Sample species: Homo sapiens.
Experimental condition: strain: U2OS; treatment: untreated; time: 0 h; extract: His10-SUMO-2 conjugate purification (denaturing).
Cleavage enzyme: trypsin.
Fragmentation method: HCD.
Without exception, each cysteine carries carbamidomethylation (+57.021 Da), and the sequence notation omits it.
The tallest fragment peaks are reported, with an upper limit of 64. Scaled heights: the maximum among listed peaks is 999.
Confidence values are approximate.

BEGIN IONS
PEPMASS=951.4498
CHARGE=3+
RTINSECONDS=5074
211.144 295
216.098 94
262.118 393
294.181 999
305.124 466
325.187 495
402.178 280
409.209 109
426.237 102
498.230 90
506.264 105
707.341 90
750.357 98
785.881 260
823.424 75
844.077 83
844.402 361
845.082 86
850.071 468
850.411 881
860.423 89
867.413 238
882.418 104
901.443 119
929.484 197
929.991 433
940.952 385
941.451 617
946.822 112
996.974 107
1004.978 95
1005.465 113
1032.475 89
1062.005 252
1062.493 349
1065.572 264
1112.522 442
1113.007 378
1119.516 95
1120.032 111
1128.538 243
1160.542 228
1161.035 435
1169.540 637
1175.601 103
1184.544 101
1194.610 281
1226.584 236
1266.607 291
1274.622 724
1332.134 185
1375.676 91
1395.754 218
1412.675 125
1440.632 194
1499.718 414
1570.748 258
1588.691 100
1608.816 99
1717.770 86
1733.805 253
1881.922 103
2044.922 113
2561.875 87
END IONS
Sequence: [Carbamyl]-FNPLNTNQFYASSMEGTTRLQDFK, almost certain
PTMs: carbamylation on the N-terminus
Molecular formula: C125H186N34O41S
Calculated mass: 2851.3235 Da
Mass error: +1.4 ppm
Explained intensity: 60%
Bond coverage: 15 of 23
Protein match: DNA damage-binding protein 2 (DDB2, Q92466)
Organism: Homo sapiens
Observed mass: 2851.328 Da
Fragment annotation: PL internal (211.14), NT internal (216.10), y2 (294.18), b2 (305.12), NPL internal (325.19), b3 (402.18), y3 (409.21), PLNT internal (426.24), b4-17 (498.23), y13(2+) (750.36), y14(2+) (785.88), b7 (844.40), y15(2+) (867.41), y16(2+) (940.95), y16(2+) M+1 (941.45), y17(2+) (1004.98), y18(2+) (1062.01), y9 (1065.57), y19(2+) (1112.52), b9 (1119.52), y20-18(2+) (1160.54), y20-17(2+) (1161.04), y20(2+) (1169.54), y10 (1194.61), y22(2+) (1274.62), y12 (1412.68), b12 (1440.63), y13 (1499.72), y14 (1570.75), y15 (1733.81)